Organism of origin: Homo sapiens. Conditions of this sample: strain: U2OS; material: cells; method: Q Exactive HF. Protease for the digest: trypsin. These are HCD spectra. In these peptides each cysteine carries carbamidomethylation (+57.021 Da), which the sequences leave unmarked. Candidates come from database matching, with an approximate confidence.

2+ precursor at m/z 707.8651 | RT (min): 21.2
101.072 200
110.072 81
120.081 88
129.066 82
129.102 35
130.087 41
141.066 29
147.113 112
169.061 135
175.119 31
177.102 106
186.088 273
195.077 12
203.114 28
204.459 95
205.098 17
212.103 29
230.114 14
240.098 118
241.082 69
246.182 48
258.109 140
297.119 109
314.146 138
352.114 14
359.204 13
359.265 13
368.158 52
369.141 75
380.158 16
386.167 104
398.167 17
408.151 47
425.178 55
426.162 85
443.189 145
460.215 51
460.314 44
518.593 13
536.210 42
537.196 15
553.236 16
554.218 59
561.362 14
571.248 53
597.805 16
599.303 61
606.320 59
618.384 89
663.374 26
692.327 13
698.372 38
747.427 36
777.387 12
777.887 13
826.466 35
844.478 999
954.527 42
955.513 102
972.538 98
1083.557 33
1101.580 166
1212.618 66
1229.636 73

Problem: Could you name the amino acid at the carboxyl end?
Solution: K, that is, lysine.

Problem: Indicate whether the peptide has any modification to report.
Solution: No, there is none to report.

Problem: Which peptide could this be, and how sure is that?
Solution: GQQEQPEGTTLVK
Confidence: confident, 99%

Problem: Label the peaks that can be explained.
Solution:
| m/z | ion |
|---|---|
| 101.072 | imm Q |
| 129.102 | y1-H2O |
| 130.087 | y1-NH3 |
| 147.113 | y1 |
| 169.061 | b2-NH3 |
| 186.088 | b2 |
| 230.114 | internal QE-CO |
| 240.098 | internal QE-H2O |
| 246.182 | y2 |
| 258.109 | internal QE |
| 297.119 | b3-NH3 |
| 314.146 | b3 |
| 359.265 | y3 |
| 368.158 | internal QQE-H2O |
| 386.167 | internal QQE |
| 425.178 | b4-H2O |
| 426.162 | b4-NH3 |
| 443.189 | b4 |
| 460.314 | y4 |
| 553.236 | b5-H2O |
| 554.218 | b5-NH3 |
| 561.362 | y5 |
| 571.248 | b5 |
| 599.303 | internal PEGTTL |
| 606.320 | y11-H2O++ |
| 618.384 | y6 |
| 747.427 | y7 |
| 826.466 | y8-H2O |
| 844.478 | y8 |
| 954.527 | y9-H2O |
| 955.513 | y9-NH3 |
| 972.538 | y9 |
| 1101.580 | y10 |
| 1212.618 | y11-NH3 |
| 1229.636 | y11 |

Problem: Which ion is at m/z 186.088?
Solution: m/z 186.088 = b2; the first 2 residues (GQ), charge 1+.